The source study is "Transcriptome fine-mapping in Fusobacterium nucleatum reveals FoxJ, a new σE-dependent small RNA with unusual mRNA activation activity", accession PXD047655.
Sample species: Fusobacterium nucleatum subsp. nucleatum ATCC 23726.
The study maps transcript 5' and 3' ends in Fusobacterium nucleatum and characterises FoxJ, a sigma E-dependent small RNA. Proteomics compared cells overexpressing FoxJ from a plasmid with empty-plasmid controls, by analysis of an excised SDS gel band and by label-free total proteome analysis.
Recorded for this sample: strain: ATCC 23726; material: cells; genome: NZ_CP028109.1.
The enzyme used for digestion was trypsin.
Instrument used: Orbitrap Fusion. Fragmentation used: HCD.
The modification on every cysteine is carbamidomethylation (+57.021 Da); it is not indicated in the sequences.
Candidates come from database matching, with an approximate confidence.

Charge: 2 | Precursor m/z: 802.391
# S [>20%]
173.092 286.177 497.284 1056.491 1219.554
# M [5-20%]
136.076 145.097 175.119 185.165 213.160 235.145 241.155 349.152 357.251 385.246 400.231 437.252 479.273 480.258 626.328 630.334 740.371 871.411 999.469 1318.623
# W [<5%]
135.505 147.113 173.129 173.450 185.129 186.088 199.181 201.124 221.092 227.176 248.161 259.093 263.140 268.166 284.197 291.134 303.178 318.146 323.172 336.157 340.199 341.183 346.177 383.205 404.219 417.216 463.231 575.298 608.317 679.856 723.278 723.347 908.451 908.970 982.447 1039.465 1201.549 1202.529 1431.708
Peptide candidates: {"TALVYGQMNEPPGAR": "strong, 90%"}
Molecular formula: C69H110N20O22S
Matched intensity: 85%
Cleavages seen: 12 of 14
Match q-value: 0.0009
Protein match: ATP synthase subunit beta (atpD, Q8RGE2)
Residues: 202-216
Neutral mass: 1602.767 Da
Annotation: immonium Y 136.076, a2 145.097, b2 173.092, y1 175.119, internal-AL 185.129, internal-LV-CO 185.165, internal-GQ 186.088, internal-LV 213.160, internal-YG 221.092, internal-VY-CO 235.145, internal-VY 263.140, b3-H2O 268.166, internal-ALV 284.197, b3 286.177, y3 303.178, internal-PPGA 323.172, internal-YGQ 349.152, a4 357.251, y4-NH3 383.205, b4 385.246, y4 400.231, y5-NH3 480.258, y5 497.284, y6-H2O 608.317, y6 626.328, y7-NH3 723.347, y7 740.371, y8 871.411, y9-NH3 982.447, y9 999.469, y10-NH3 1039.465, y10 1056.491, y11-H2O 1201.549, y11-NH3 1202.529, y11 1219.554, y12 1318.623, y13 1431.708